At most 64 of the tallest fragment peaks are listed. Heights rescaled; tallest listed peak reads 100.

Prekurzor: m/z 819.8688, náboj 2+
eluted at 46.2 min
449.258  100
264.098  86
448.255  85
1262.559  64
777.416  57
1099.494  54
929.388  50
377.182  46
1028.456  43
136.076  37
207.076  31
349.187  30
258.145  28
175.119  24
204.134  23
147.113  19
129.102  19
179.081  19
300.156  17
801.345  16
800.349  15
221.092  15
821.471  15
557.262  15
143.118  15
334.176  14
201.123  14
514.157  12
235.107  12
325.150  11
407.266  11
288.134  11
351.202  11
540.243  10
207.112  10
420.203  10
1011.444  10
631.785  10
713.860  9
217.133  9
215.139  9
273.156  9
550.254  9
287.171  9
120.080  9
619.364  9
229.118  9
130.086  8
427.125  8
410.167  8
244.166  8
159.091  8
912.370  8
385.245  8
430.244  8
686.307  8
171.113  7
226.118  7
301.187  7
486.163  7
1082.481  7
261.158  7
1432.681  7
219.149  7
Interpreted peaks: b2 (264.10); y10 (1262.56); y9 (1099.49); y7 (929.39); b3 (377.18); y8 (1028.46); imm Y (136.08); b1 (207.08); a3 (349.19); y1 (175.12); a1 (179.08); internal AVE (300.16); y6 (800.35); y4 (557.26); internal GI-CO (143.12); internal GIY (334.18); internal VE-CO (201.12); internal YA (235.11); b4 (540.24); internal YA-CO (207.11); y3 (420.20); y10^2 (631.79); y9^2 (550.25); internal VE (229.12); y7-NH3 (912.37); y5 (686.31); internal GI (171.11); b9 (1082.48); y12 (1432.68)
Rank 1: [+43.0058]-YGIYAVENEHMNR
Assignment confidence: confident, 99%
Next best: -
Formula: C70H103N21O23S
Monoisotopic mass: 1637.7256 Da
Error: -1.6 ppm
Bonds covered: 11 of 12

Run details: Organism: Homo sapiens. Recorded for this sample: clinical group: histologically normal; time: adult; material: monocytes; extract: basic reversed-phase peptide fractionation; method: basic reversed-phase fractionation, LTQ Orbitrap Elite; fraction: 17. The proteins had been digested by trypsin. Fragmentation by HCD.